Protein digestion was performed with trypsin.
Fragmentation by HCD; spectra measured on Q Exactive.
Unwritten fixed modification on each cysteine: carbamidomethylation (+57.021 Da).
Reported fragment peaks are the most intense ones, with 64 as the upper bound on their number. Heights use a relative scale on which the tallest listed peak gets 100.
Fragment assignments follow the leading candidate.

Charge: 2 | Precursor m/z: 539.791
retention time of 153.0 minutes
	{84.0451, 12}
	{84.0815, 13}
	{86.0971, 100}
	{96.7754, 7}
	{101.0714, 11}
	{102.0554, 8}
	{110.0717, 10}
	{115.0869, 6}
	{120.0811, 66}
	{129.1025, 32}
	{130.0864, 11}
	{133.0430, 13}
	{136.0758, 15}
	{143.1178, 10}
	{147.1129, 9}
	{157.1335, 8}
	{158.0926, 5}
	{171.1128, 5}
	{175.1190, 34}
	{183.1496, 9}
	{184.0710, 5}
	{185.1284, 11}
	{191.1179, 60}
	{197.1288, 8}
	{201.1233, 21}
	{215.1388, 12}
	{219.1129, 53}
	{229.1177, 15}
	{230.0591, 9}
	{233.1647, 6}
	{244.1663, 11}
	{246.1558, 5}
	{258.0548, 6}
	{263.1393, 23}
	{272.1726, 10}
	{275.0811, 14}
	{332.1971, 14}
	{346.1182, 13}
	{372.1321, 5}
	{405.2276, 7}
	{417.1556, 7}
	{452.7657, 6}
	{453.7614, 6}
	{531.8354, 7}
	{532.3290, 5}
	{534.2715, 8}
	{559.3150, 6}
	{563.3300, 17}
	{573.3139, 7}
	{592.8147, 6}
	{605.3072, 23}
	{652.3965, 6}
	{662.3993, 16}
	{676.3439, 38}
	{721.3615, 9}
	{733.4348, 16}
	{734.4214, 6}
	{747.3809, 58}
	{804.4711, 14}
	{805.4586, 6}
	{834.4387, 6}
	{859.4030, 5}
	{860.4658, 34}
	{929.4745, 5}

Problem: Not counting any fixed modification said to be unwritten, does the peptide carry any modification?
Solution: The answer is no.

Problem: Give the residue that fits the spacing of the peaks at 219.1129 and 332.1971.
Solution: Delta = 113.0842; match: leucine or isoleucine (L/I) (residue mass 113.0841).

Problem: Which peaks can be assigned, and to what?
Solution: 175.1190 -> y1 +R, 405.2276 -> y3 +VM, 534.2715 -> y4 +E, 605.3072 -> y5 +A, 676.3439 -> y6 +A, 747.3809 -> y7 +A, 860.4658 -> y8 +I, 219.1129 -> b2 +AF, 332.1971 -> b3 +I, 158.0926 -> y1-NH3, 191.1179 -> a2, 157.1335 -> internal-IA-CO, 185.1284 -> internal-IA, 201.1233 -> internal-EV-CO, 229.1177 -> internal-EV, 84.0451 -> imm. E-H2O, 86.0971 -> imm. L/I, 102.0554 -> imm. E, 120.0811 -> imm. F

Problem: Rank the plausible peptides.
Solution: AFIAAAEVMR 99%

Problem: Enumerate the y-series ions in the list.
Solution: y1, y3, y4, y5, y6, y7 and y8.

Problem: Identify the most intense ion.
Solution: The ion at m/z 86.0971 is imm. L/I, corresponding to the immonium ion of leucine or isoleucine.

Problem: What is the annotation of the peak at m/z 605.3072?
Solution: That's y5 at m/z 605.3072, in other words the last 5 residues (AEVMR), charge 1+.

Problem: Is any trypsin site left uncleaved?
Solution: No.